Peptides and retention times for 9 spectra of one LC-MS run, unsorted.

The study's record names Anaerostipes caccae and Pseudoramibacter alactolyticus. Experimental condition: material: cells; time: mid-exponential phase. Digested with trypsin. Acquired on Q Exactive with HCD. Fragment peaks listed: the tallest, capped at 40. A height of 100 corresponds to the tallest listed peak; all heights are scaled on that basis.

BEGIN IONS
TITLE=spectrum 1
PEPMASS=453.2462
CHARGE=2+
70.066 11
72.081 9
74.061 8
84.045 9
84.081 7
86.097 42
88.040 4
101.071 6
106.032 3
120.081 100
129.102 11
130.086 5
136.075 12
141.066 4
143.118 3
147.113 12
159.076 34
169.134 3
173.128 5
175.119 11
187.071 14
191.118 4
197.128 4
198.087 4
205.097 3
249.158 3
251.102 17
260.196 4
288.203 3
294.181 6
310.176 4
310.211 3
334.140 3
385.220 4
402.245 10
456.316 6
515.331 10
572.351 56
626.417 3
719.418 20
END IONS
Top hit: DAFGINLR
Probability: 99%
Could also be: none
Assigned peaks: immonium L/I (86.097); a(1) (88.040); immonium F (120.081); a(2) (159.076); y(1) (175.119); b(2) (187.071); int FG (205.097); y(2) (288.203); b(3) (334.140); y(3)-NH3 (385.220); y(3) (402.245); y(4) (515.331); y(5) (572.351); y(6) (719.418)
Retention time: 33.9 min

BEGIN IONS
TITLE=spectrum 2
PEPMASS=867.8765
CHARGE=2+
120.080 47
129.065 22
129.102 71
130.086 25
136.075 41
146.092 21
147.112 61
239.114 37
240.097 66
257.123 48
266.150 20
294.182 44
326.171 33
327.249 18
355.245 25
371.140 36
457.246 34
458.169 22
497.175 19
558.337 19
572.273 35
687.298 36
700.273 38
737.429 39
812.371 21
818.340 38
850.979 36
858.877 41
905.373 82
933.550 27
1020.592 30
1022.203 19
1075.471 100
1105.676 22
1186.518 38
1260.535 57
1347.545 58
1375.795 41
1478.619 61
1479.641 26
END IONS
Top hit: QQMSGQGLSMDDYFK
Probability: 99%
Could also be: none
Assigned peaks: immonium F (120.080); y(1)-H2O (129.102); y(1)-NH3 (130.086); immonium Y (136.075); y(1) (147.112); b(2)-H2O (239.114); b(2)-NH3 (240.097); b(2) (257.123); y(2) (294.182); b(3)-NH3 (371.140); y(3) (457.246); b(4)-NH3 (458.169); y(4) (572.273); y(5) (687.298); b(7)-NH3 (700.273); b(8)-H2O (812.371); y(6) (818.340); parent-H2O²⁺ (858.877); y(7) (905.373); y(9) (1075.471); y(10)-NH3 (1186.518); y(11) (1260.535); y(13) (1478.619)
Retention time: 37.8 min

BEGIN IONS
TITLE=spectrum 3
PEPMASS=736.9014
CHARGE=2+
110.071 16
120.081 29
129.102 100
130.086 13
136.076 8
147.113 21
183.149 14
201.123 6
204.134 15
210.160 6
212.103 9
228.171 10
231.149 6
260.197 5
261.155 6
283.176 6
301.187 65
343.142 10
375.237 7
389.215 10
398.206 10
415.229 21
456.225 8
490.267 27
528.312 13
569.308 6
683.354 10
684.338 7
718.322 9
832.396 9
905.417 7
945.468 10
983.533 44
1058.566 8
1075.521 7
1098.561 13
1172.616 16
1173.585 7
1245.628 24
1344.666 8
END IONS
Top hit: KVFDPNMILNPGK
Probability: 99%
Could also be: none
Assigned peaks: immonium F (120.081); y(1)-H2O (129.102); y(1)-NH3 (130.086); y(1) (147.113); y(2) (204.134); b(2)-H2O (210.160); int PN (212.103); b(2) (228.171); y(3)-H2O (283.176); y(3) (301.187); int PNM (343.142); b(3) (375.237); y(4)-NH3 (398.206); y(4) (415.229); int PNMI (456.225); b(4) (490.267); y(5) (528.312); b(5)-H2O (569.308); b(6)-H2O (683.354); b(6)-NH3 (684.338); b(7) (832.396); y(9) (983.533); b(9) (1058.566); y(10) (1098.561); b(10) (1172.616); y(11) (1245.628)
Retention time: 35.9 min

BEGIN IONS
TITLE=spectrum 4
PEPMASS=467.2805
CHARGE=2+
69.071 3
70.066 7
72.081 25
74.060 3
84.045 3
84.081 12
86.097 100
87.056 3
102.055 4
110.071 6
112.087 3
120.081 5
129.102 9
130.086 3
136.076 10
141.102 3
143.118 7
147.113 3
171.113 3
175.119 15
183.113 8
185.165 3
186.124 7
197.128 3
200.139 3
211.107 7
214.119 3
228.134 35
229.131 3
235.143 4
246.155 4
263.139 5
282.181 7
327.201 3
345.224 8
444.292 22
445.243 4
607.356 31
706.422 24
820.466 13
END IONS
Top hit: INVYVVAR
Probability: 99%
Could also be: none
Assigned peaks: immonium V (72.081); immonium L/I (86.097); immonium N (87.056); immonium R-NH3 (112.087); immonium Y (136.076); int VA-CO (143.118); int VA (171.113); y(1) (175.119); int NV-CO (186.124); a(2) (200.139); b(2)-NH3 (211.107); int NV (214.119); b(2) (228.134); y(2)-NH3 (229.131); int VY-CO (235.143); y(2) (246.155); int VY (263.139); b(3) (327.201); y(3) (345.224); y(4) (444.292); y(5) (607.356); y(6) (706.422); y(7) (820.466)
Retention time: 25.7 min

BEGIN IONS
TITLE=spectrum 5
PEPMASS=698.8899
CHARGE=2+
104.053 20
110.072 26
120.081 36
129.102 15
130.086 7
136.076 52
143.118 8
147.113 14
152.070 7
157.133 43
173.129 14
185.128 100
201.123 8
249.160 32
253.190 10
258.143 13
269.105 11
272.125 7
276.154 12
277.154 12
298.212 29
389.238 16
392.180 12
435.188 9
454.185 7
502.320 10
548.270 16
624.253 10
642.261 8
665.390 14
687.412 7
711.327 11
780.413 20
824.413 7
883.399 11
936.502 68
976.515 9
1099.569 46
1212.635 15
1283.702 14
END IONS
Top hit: IALYGVDYLIEK
Probability: 99%
Could also be: none
Assigned peaks: y(1)-H2O (129.102); y(1)-NH3 (130.086); immonium Y (136.076); y(1) (147.113); a(2) (157.133); b(2) (185.128); int LY-CO (249.160); y(2)-H2O (258.143); int GVD (272.125); y(2) (276.154); int LY (277.154); b(3) (298.212); y(3) (389.238); int DYL (392.180); int YGVD (435.188); y(4) (502.320); y(5) (665.390); y(6) (780.413); y(8) (936.502); y(9) (1099.569); y(10) (1212.635); y(11) (1283.702)
Retention time: 49.7 min

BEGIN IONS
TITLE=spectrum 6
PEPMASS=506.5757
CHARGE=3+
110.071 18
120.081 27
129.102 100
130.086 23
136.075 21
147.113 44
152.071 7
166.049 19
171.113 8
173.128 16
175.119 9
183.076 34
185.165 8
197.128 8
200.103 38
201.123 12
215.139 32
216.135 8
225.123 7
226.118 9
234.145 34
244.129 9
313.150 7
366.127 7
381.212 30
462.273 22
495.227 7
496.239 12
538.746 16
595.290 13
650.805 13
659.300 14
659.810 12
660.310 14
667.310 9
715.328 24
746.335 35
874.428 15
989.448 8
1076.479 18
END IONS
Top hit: AQELSDKSYDFSK
Probability: 99%
Could also be: none
Assigned peaks: immonium F (120.081); y(1)-H2O (129.102); y(1)-NH3 (130.086); immonium Y (136.075); y(1) (147.113); int LS-CO (173.128); b(2)-NH3 (183.076); b(2) (200.103); int LS (201.123); y(2)-H2O (216.135); y(2) (234.145); int DK (244.129); int SYD (366.127); y(3) (381.212); y(8)²⁺ (495.227); y(4) (496.239); y(9)²⁺ (538.746); y(10)²⁺ (595.290); y(11)-H2O²⁺ (650.805); y(5) (659.300); y(11)²⁺ (659.810); y(11)²⁺ M+1 (660.310); y(12)-NH3²⁺ (715.328); y(6) (746.335); y(7) (874.428); y(8) (989.448); y(9) (1076.479)
Retention time: 19.5 min

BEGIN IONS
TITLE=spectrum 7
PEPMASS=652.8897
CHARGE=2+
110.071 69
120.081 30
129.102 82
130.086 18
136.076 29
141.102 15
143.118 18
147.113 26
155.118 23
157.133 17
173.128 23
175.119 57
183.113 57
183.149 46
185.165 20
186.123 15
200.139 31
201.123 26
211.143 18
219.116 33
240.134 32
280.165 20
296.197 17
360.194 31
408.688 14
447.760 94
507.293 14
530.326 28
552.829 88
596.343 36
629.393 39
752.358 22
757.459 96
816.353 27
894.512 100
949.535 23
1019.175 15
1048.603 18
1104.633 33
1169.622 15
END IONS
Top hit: LSPIHQVLIER
Probability: 99%
Could also be: none
Assigned peaks: immonium H (110.071); a(2) (173.128); y(1) (175.119); b(2)-H2O (183.113); int PI-CO (183.149); b(2) (201.123); int PI (211.143); b(3)-H2O (280.165); y(7)²⁺ (447.760); y(4) (530.326); y(9)²⁺ (552.829); y(10)²⁺ (596.343); y(5) (629.393); y(6) (757.459); y(7) (894.512); y(9) (1104.633)
Retention time: 27.6 min

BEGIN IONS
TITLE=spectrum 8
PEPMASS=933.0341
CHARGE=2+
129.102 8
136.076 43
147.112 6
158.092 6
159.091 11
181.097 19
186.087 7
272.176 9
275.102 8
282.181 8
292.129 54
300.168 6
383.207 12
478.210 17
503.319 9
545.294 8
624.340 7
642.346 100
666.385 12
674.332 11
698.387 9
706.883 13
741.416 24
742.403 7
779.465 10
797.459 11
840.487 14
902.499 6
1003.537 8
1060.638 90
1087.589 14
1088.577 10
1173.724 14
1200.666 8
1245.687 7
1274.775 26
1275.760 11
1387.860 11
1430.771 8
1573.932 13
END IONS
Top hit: YQWLTIPLALYGTVVK
Probability: 99%
Could also be: none
Assigned peaks: y(1)-H2O (129.102); immonium Y (136.076); y(1) (147.112); immonium W (159.091); int WL-CO (272.176); b(2)-NH3 (275.102); int PLA (282.181); b(2) (292.129); int WL (300.168); b(3) (478.210); y(5) (503.319); y(6) (666.385); b(5)-H2O (674.332); y(7) (779.465); y(10) (1060.638); y(11) (1173.724); y(12) (1274.775); y(13) (1387.860); y(14) (1573.932)
Retention time: 74.3 min

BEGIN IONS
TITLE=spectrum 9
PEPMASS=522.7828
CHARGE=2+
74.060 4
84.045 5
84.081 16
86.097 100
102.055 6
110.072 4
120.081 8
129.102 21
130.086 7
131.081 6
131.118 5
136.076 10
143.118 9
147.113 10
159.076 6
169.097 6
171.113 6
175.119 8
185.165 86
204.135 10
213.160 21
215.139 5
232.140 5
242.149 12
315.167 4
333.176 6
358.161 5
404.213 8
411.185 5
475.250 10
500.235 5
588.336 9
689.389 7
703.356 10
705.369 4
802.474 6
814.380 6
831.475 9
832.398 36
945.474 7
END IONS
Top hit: VIEDLAAEGK
Probability: 99%
Could also be: none
Assigned peaks: immonium E-H2O (84.045); immonium K-NH3 (84.081); immonium L/I (86.097); immonium E (102.055); y(1)-H2O (129.102); y(1)-NH3 (130.086); y(1) (147.113); a(2) (185.165); y(2) (204.135); b(2) (213.160); y(3)-H2O (315.167); y(3) (333.176); int IED (358.161); y(4) (404.213); y(5) (475.250); y(6) (588.336); y(7) (703.356); y(8) (832.398)
Retention time: 19.3 min